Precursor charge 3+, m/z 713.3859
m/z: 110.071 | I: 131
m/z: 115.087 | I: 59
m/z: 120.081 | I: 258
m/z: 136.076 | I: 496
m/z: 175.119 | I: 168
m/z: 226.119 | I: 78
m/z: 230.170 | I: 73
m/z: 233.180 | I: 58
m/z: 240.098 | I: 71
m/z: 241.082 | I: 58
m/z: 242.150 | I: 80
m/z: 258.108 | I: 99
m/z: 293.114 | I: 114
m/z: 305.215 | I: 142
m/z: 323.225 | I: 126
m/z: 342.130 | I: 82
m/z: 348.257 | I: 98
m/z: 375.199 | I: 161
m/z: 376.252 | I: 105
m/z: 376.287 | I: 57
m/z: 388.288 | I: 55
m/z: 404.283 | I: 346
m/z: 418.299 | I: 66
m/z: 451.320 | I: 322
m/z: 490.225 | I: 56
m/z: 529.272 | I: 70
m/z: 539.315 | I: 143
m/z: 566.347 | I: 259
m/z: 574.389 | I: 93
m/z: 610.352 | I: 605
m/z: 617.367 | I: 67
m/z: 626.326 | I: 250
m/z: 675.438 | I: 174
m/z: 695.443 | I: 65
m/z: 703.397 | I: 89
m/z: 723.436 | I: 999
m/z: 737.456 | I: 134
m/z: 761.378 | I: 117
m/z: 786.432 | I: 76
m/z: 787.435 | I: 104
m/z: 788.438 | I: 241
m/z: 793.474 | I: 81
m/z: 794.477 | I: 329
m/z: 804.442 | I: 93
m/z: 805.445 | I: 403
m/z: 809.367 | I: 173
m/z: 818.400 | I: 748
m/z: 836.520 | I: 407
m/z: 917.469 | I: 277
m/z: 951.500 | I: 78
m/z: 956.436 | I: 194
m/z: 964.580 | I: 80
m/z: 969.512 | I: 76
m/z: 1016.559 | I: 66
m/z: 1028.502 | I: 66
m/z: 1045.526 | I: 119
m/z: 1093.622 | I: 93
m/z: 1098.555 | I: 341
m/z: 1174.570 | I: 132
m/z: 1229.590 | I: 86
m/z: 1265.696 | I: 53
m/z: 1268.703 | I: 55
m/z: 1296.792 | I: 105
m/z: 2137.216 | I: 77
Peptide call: [TMTpro]-AYALLQEQVGGTLDAER
Reliability: high
Competing matches: none found
Elemental formula: C87[13C]7H153N23[15N]2O31; Theoretical neutral mass: 2137.1340 Da; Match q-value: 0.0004; Residues the ladder does not order: G11-L13, A15-E16
Peak labels: 136.076 Y immonium, 175.119 y1, 240.098 internal QE-H2O, 242.150 internal LQ, 258.108 internal QE, 305.215 whole tag, 348.257 a1, 375.199 y3, 376.252 b1, 490.225 y4, 539.315 b2, 610.352 b3, 695.443 a4, 723.436 b4, 761.378 y7, 818.400 y8, 836.520 b5, 917.469 y9, 964.580 b6, 1028.502 y10-NH3, 1045.526 y10, 1093.622 b7, 1174.570 y11

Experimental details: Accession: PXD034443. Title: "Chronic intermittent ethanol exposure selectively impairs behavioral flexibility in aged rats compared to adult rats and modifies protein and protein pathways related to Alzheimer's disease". The material is from Rattus norvegicus. Recorded for this sample: material: hippocampus; time: aged (70 weeks old at start); tmt mix: ethanol gavage and water gavage rats; fraction: 24. The sample was digested using trypsin. Acquired on Q Exactive HF.